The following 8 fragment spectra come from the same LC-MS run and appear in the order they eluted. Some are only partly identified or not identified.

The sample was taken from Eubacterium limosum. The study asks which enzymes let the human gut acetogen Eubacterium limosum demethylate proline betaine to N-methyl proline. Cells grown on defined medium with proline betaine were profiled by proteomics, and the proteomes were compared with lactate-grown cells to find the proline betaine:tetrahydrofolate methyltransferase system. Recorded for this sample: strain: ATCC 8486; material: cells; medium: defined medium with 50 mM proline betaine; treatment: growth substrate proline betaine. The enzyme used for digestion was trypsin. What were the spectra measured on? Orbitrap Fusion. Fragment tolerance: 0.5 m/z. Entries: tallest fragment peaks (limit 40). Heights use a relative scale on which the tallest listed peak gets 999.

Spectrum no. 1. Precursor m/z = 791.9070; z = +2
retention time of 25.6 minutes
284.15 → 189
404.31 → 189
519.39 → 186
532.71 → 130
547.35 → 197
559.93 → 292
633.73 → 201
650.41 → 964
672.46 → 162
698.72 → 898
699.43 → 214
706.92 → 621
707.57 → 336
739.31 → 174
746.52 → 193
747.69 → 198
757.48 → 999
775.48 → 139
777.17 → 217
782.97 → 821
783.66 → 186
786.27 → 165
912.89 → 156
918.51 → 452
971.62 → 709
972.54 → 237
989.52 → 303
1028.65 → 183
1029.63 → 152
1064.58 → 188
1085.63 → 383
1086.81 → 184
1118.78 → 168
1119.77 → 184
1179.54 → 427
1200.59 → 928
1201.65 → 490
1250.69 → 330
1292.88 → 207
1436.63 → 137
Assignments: 547.35 is y5, 971.62 is y9, 1028.65 is y10, 1085.63 is y11, 1200.59 is y12, 650.41 is y13^2+, 706.92 is y14^2+, 284.15 is b3, 1250.69 is b13, 1436.63 is b15, 782.97 is prec-H2O^2+, 972.54 is y9 iso1, 1029.63 is y10 iso1, 1086.81 is y11 iso1, 1201.65 is y12 iso1
Possible peptides: {"GIIVN(deam)GGPNNVVDGEK": "95%"}
Precursor error: -0.3 ppm; Bond coverage: 9 of 15; Observed mass: 1581.799 Da; Residues whose order the peaks leave open: G1-I2, P8-V11, V12-D13, G14-E15

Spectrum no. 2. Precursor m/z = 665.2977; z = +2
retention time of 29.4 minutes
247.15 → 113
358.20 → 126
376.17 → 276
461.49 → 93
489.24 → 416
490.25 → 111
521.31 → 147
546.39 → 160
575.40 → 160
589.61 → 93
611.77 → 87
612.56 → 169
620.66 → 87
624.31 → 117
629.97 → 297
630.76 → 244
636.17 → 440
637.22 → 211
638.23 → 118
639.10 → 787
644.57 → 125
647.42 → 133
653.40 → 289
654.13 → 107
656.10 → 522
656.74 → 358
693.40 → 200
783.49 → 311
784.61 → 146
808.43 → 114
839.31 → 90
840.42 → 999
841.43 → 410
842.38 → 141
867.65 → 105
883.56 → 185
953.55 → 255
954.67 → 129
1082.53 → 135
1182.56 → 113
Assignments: 521.31 is y4, 636.17 is y5, 783.49 is y6, 840.42 is y7, 953.55 is y8, 1082.53 is y9, 247.15 is b2, 376.17 is b3, 489.24 is b4, 546.39 is b5, 693.40 is b6, 808.43 is b7, 1182.56 is b10, 358.20 is b3-H2O, 656.10 is prec-H2O^2+, 656.74 is prec-NH3^2+, 490.25 is b4 iso1, 637.22 is y5 iso1, 784.61 is y6 iso1, 841.43 is y7 iso1, 954.67 is y8 iso1
Possible peptides: {"MDELGFDTC(cam)LK at M+1": "99%"}
Bond coverage: 7 of 10; Source protein: Pyrroline-5-carboxylate reductase (proC, A0AAC9QS26); Observed mass: 1328.581 Da (M+1 peak); Residues whose order the peaks leave open: M1-D2, T8-L10

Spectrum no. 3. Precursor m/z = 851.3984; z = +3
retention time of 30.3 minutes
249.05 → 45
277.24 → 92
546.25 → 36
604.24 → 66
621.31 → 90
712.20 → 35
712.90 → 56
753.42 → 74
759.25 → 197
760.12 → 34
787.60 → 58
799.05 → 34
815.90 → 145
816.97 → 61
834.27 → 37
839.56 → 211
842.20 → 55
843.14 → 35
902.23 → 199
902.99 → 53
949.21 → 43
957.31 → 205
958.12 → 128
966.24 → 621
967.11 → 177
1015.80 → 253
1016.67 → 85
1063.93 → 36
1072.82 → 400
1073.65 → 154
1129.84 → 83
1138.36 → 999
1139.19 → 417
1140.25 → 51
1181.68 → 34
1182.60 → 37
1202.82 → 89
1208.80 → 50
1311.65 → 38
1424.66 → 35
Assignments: 546.25 is y4, 902.23 is y16^2+, 966.24 is y17^2+, 1015.80 is y18^2+, 1072.82 is y19^2+, 1138.36 is y20^2+, 1202.82 is y21^2+, 277.24 is b2, 621.31 is b5, 957.31 is y17-H2O^2+, 604.24 is b5-NH3, 759.25 is y20^3+ or b13-H2O^2+
Possible peptides: {"FEMNVQTEEIENAGNEAVVHYK at M+1": "85%"}
Bond coverage: 7 of 21; Observed mass: 2551.173 Da (M+1 peak); Residues whose order the peaks leave open: T7-V18, V19-K22

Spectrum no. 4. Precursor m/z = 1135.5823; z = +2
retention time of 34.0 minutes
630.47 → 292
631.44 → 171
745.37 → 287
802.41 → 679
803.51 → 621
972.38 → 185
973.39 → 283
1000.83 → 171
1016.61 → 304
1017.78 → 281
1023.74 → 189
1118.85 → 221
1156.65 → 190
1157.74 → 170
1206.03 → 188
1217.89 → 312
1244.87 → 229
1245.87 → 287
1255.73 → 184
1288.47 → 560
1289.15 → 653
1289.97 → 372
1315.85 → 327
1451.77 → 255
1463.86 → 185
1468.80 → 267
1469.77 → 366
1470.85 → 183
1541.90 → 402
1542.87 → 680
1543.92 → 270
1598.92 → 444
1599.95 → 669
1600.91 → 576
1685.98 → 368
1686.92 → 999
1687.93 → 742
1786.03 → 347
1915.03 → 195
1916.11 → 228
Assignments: 630.47 is y5, 745.37 is y6, 802.41 is y7, 1016.61 is y9, 1244.87 is y11, 1315.85 is y12, 1541.90 is y14, 1598.92 is y15, 1685.98 is y16, 1468.80 is b15
Possible peptides: {"VGDTIVSGPEADITIGN(deam)C(cam)LPLK": "80%"}
Observed mass: 2269.150 Da

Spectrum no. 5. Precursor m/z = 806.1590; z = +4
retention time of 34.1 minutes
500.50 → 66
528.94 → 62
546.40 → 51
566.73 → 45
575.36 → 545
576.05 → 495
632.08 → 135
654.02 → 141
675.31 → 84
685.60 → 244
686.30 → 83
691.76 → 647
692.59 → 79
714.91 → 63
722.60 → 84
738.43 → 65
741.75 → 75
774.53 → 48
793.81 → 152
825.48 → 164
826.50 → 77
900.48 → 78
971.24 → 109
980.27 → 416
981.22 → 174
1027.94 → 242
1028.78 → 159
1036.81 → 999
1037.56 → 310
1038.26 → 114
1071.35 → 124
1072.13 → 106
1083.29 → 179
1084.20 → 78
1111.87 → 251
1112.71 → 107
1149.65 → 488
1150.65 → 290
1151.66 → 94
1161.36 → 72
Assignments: 575.36 is y5, 738.43 is y6, 825.48 is y7, 1149.65 is y10, 632.08 is y11^2+, 1083.29 is y19^2+, 722.60 is y19^3+, 1111.87 is y20^2+, 741.75 is y20^3+, 1161.36 is y21^2+, 774.53 is y21^3+, 900.48 is b9, 980.27 is b19^2+, 1036.81 is b20^2+, 826.50 is y7 iso1, 1150.65 is y10 iso1
Possible peptides: {"QAIDGDTAQVGPQIAEHLNIPNISYAEDIK at M+1": "85%"}
Bond coverage: 8 of 29; Source protein: Electron transfer flavoprotein small subunit (B2M23_01175, A0AAC9W1U6); Observed mass: 3220.607 Da (M+1 peak); Residues whose order the peaks leave open: Q1-Q9, P12-N19, P21-I23, A26-K30

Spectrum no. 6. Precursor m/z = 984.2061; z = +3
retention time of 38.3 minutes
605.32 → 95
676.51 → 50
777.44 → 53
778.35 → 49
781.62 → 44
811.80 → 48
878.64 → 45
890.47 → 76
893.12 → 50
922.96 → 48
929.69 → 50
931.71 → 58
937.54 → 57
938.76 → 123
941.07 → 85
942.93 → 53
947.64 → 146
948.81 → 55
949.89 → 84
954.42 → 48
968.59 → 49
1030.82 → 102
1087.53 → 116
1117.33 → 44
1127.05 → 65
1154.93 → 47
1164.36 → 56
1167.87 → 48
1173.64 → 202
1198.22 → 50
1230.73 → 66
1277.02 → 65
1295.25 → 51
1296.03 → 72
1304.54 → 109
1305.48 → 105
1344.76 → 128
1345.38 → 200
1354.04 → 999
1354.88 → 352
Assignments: 605.32 is y5, 676.51 is y6, 777.44 is y7, 890.47 is y8, 947.64 is y9, 781.62 is b17^2+, 1030.82 is b22^2+, 1087.53 is b23^2+, 1173.64 is b25^2+, 1230.73 is b26^2+, 1304.54 is b27^2+, 1354.04 is b28^2+, 1344.76 is b28-H2O^2+, 948.81 is y9 iso1
Possible peptides: {"ALGNIHVTAIGSATAALLAEQGITADFVPK at M+1": "80%", "ALGN(deam)IHVTAIGSATAALLAEQGITADFVPK": "10%"}
A deamidated peptide is hard to tell from a heavier isotope of the unmodified one.
Source protein: Porphobilinogen deaminase (hemC, A0ABT5UPP7); Observed mass: 2949.596 Da (M+1 peak)

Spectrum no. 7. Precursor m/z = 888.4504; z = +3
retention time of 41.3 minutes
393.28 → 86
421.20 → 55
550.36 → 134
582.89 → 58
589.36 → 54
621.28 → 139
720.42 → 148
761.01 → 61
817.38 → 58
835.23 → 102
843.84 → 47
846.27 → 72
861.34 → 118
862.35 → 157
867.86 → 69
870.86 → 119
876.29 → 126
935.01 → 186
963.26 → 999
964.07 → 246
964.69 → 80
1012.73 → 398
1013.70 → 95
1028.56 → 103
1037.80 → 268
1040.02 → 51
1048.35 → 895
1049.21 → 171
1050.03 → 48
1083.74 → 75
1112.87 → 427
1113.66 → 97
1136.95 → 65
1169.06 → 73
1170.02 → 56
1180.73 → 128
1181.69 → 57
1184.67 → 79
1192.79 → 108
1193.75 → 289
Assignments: 582.89 is y9^2+, 761.01 is y12^2+, 817.38 is y13^2+, 963.26 is y16^2+, 1012.73 is y17^2+, 1169.06 is y20^2+, 621.28 is b6-H2O, 720.42 is b7-H2O, 550.36 is b5-H2O or y4-H2O, 1048.35 is y18^2+ or b19^2+, 1112.87 is y19^2+ or b20^2+
Possible peptides: {"EPVLEAVGSFLENLPDRDLETYR at M+1": "90%"}
Bond coverage: 6 of 22; Observed mass: 2662.329 Da (M+1 peak); Residues whose order the peaks leave open: E1-V3, L4-A6, G8-F10, E12-L14, P15-R23

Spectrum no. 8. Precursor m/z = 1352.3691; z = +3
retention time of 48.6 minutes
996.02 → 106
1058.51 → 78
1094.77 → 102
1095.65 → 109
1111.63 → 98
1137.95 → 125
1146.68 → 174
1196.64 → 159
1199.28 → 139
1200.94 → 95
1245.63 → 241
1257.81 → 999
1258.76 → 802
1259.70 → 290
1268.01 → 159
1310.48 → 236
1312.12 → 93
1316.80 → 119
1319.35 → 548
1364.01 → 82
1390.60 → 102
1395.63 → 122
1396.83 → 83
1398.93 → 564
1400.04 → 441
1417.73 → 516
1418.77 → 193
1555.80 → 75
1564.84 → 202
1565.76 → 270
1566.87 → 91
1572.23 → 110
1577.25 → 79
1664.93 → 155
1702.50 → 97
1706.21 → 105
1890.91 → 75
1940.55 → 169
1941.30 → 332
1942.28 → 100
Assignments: 1257.81 is y11, 1417.73 is y12, 1564.84 is y13, 1572.23 is y28^2+, 1395.63 is b13, 1245.63 is b24^2+, 1398.93 is b26^2+, 1577.25 is b29^2+, 1258.76 is y11 iso1, 1396.83 is b13 iso1, 1418.77 is y12 iso1
Possible peptides: {"DINEAAALINELKPLVEGAEAEVVFC(cam)PPYVDLVEAVR at M+2": "40%", "DINEAAALIN(deam)ELKPLVEGAEAEVVFC(cam)PPYVDLVEAVR at M+1": "10%", "DIN(deam)EAAALINELKPLVEGAEAEVVFC(cam)PPYVDLVEAVR at M+1": "5%"}
A deamidated peptide is hard to tell from a heavier isotope of the unmodified one.
Observed mass: 4054.085 Da (M+2 peak)